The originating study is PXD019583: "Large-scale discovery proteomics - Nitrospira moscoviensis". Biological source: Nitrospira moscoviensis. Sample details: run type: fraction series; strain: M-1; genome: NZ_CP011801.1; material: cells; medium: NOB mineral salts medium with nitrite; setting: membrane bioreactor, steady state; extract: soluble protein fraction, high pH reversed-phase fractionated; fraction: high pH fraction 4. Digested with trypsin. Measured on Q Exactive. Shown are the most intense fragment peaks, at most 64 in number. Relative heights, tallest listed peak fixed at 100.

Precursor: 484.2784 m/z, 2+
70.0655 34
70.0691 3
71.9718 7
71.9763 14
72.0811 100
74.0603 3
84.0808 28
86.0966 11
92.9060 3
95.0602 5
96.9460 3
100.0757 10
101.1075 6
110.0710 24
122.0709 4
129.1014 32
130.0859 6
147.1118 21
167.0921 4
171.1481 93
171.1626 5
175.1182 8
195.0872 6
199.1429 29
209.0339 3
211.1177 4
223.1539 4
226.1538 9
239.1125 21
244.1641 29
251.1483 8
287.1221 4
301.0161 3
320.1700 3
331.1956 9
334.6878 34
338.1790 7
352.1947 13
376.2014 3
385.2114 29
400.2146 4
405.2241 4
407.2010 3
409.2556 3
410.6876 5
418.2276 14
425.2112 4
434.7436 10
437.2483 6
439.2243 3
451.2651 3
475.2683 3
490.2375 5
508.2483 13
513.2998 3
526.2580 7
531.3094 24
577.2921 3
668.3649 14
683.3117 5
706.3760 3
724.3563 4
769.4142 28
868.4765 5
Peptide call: VVTHLSSPK
Reliability: 99%
Mods: none
Formula: C43H74N12O13
Monoisotopic mass: 966.5498 Da
Error: -7.8 ppm
Explained intensity: 83%
Neutral mass: 966.542 Da
Order not shown by the fragments: none
Explained peaks:
m/z 70.0655: imm. P
m/z 72.0811: imm. V
m/z 74.0603: imm. T
m/z 84.0808: imm. K-NH3
m/z 86.0966: imm. L/I
m/z 101.1075: imm. K
m/z 110.0710: imm. H
m/z 129.1014: y(1)-H2O
m/z 130.0859: y(1)-NH3
m/z 147.1118: y(1)
m/z 171.1481: a(2)
m/z 199.1429: b(2)
m/z 211.1177: internal TH-CO
m/z 223.1539: internal HL-CO
m/z 226.1538: y(2)-H2O
m/z 239.1125: internal TH
m/z 244.1641: y(2)
m/z 251.1483: internal HL
m/z 320.1700: internal VTH-H2O
m/z 331.1956: y(3)
m/z 334.6878: y(6)^2
m/z 338.1790: internal VTH
m/z 352.1947: internal THL
m/z 385.2114: y(7)^2
m/z 400.2146: y(4)-H2O
m/z 409.2556: a(4)
m/z 418.2276: y(4)
m/z 425.2112: internal HLSS
m/z 434.7436: y(8)^2
m/z 437.2483: b(4)
m/z 439.2243: internal THLS
m/z 451.2651: internal VTHL
m/z 513.2998: y(5)-H2O
m/z 531.3094: y(5)
m/z 668.3649: y(6)
m/z 769.4142: y(7)
m/z 868.4765: y(8)